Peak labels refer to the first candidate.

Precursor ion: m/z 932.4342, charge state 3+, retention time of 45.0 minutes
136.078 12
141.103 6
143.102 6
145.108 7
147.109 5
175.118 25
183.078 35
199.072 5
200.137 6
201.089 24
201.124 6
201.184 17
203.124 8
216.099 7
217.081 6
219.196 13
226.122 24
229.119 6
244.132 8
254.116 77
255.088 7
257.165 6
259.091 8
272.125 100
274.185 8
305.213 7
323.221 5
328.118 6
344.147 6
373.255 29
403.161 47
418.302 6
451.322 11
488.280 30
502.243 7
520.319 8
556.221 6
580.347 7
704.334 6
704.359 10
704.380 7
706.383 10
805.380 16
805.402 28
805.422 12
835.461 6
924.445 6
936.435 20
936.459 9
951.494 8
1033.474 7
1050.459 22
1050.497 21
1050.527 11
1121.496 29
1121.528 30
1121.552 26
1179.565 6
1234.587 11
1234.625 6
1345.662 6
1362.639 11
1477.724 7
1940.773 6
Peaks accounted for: 175.118 y1, 274.185 y2, 373.255 y3, 488.280 y4, 704.359 y6, 805.402 y7, 936.435 y8, 1050.497 y9, 1121.528 y10, 1234.625 y11, 1477.724 y13, 201.089 b2, 272.125 b3, 403.161 b4, 502.243 b5, 257.165 y2-NH3, 1033.474 y9-NH3, 1345.662 y12-NH3, 183.078 b2-H2O, 254.116 b3-H2O, 244.132 a3, 199.072 internal DT-H2O, 201.124 internal VE-CO, 216.099 internal TN, 217.081 internal DT, 229.119 internal VE, 344.147 internal VED
Match: (ac)-ASAMVEDTNLEDDQLANMTTDDVVR
Estimated confidence: secure, 99%
Runners-up: none
Formula: C112H183N31O48S2
Monoisotopic mass: 2794.2273 Da
Intensity explained: 60%
Backbone bonds with an ion: 15 of 24
Precursor neutral mass: 2794.281 Da
Order not shown by the fragments: A1-S2, E6-D12, D13-Q14, T20-D21

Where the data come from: The sample was sourced from Arachis hypogaea. Conditions of this sample: run type: fraction series; material: shell; extract: high-pH reversed-phase peptide fraction; itraq channels: mixed treatment conditions. Protease for the digest: trypsin. The mass spectrometer was TripleTOF 5600.